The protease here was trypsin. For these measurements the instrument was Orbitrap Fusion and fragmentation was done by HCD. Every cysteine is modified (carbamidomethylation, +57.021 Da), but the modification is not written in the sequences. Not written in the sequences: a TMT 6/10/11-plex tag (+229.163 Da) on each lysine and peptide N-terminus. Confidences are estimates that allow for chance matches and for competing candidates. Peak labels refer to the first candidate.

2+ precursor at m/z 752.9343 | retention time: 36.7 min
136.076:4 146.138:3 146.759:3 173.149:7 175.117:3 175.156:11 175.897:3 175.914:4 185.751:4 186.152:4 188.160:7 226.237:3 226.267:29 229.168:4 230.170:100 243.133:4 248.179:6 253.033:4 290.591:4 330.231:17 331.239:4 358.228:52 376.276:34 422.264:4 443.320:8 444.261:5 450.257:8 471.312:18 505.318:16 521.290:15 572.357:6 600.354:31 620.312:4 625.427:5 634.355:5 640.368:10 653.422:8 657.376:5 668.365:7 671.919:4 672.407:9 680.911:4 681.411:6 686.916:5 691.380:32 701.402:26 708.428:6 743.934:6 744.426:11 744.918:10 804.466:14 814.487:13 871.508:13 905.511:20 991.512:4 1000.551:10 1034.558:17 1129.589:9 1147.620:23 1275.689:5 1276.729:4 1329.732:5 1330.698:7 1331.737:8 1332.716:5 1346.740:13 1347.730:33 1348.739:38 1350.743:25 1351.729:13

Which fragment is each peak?
y1: 376.276
y2: 505.318
y3: 634.355
y4: 691.380
y5: 804.466
y6: 905.511
y7: 1034.558
b1: 358.228
b2: 471.312
b3: 600.354
b4: 701.402
b5: 814.487
b6: 871.508
b7: 1000.551
b8: 1129.589
a1: 330.231
a2: 443.320
a3: 572.357
precursor-H2O^2: 743.934
precursor-NH3^2: 744.426
internal LE: 243.133
intact tag: 230.170

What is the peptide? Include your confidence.
QLETLGQ[Deamidated]EK
Posterior probability: 0.99
Runners-up: none

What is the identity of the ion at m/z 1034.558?
That's y7 at m/z 1034.558, in other words the last 7 residues (ETLGQEK), charge 1+.

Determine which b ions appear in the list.
b1, b2, b3, b4, b5, b6, b7 and b8.

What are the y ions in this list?
y1, y2, y3, y4, y5, y6 and y7.

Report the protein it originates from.
Keratin, type II cytoskeletal 8 (KRT8, P05787), residues 150 to 158.